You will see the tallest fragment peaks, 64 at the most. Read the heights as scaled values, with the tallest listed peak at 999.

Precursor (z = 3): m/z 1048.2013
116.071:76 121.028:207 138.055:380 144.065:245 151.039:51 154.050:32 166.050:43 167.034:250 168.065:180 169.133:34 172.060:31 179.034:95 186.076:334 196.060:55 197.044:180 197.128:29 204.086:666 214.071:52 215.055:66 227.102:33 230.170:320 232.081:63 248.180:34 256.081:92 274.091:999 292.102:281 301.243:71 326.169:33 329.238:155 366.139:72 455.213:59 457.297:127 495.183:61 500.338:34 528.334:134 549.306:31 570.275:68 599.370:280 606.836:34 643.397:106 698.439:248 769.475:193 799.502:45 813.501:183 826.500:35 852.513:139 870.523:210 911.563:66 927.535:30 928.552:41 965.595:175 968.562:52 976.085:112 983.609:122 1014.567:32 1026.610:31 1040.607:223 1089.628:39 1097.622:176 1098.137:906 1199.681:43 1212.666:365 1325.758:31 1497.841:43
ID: (tmt)-VQAAVATIPTSK(tmt)PVEEP and O-linked sugar of composition HexNAc1Hex1NeuAc2 (+947.323 Da), position not fixed by the fragments, probability 90%
Precursor neutral mass: 3141.582 Da
Explained peaks: 116.071 y1 | 570.275 y5 | 927.535 y6 | 1014.567 y7 | 1212.666 y9 | 606.836 y9++ | 1325.758 y10 | 1497.841 y12 | 329.238 b1 | 457.297 b2 | 528.334 b3 | 599.370 b4 | 698.439 b5 | 769.475 b6 | 870.523 b7 | 983.609 b8 | 813.501 b12++ | 911.563 b14++ | 976.085 b15++ | 1040.607 b16++ | 227.102 y2-H2O | 455.213 y4-H2O | 549.306 y8-H2O++ | 852.513 b7-H2O | 965.595 b8-H2O | 301.243 a1 | 500.338 a3 | 138.055 HexNAc fragment | 144.065 HexNAc fragment | 168.065 HexNAc-2H2O | 186.076 HexNAc-H2O | 204.086 HexNAc | 274.091 NeuAc-H2O | 292.102 NeuAc | 366.139 HexHexNAc | 1098.137 Y0++ | 1199.681 Y1++ | 169.133 int PV-CO | 197.128 int PV | 326.169 int PVE | 643.397 int PTSK(tmt) | 230.170 tag ion

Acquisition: Source species: Canis lupus familiaris. Sample conditions: material: cerebrospinal fluid; multiplexed groups: intervertebral disc herniation and healthy control, with pooled internal standard. The protease here was trypsin. Data acquired on Q Exactive Plus.